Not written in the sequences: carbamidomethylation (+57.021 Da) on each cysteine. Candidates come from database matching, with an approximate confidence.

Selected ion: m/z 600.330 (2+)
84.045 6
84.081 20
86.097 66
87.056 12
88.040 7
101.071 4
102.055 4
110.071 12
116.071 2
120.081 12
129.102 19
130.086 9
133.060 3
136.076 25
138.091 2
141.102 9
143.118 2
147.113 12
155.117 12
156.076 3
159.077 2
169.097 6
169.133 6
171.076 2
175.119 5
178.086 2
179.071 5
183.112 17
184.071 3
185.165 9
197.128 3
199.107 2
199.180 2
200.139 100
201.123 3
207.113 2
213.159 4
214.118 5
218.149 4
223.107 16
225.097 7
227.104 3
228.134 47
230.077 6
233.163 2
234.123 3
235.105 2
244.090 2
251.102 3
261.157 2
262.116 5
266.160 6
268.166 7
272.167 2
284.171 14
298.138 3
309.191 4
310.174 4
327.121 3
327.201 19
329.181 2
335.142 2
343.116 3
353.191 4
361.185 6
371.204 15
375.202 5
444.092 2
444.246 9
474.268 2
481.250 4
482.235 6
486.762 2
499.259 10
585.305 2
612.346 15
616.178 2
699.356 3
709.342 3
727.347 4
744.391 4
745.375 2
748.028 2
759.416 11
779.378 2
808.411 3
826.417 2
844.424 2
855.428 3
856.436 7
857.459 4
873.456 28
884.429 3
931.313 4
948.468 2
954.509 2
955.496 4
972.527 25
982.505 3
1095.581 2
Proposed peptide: NLVNFLQSHK, 99%
Elemental formula: C54H86N16O15; Backbone bonds with an ion: 8 of 9; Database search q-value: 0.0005; Source protein: Merozoite surface protein 9 (MSP9, Q8I5D2)
Fragment annotation: 147.113 (y1); 284.171 (y2); 371.204 (y3); 499.259 (y4); 612.346 (y5); 759.416 (y6); 873.456 (y7); 972.527 (y8); 486.762 (y8(2+)); 228.134 (b2); 327.201 (b3); 129.102 (y1-H2O); 130.086 (y1-NH3); 266.160 (y2-H2O); 353.191 (y3-H2O); 481.250 (y4-H2O); 482.235 (y4-NH3); 856.436 (y7-NH3); 954.509 (y8-H2O); 955.496 (y8-NH3); 309.191 (b3-H2O); 310.174 (b3-NH3); 87.056 (a1); 200.139 (a2); 185.165 (LV-CO internal); 213.159 (LV internal); 214.118 (VN internal); 225.097 (SH internal); 233.163 (FL-CO internal); 234.123 (NF-CO internal); 261.157 (FL internal); 262.116 (NF internal); 329.181 (LQS internal); 361.185 (VNF internal); 375.202 (NFL internal); 474.268 (LVNF internal); 84.045 (immonium Q-NH3); 84.081 (immonium K-NH3); 86.097 (immonium L/I); 101.071 (immonium Q); 110.071 (immonium H); 120.081 (immonium F)

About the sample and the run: The sample was obtained from Plasmodium falciparum 3D7. Sample details: genotype: episomal PfRbx1-myc expression; treatment: Myc-Trap immunoprecipitation; extract: anti-Myc immunoprecipitate eluate. Digestion was done with trypsin. Data were collected with HCD fragmentation on Q Exactive HF.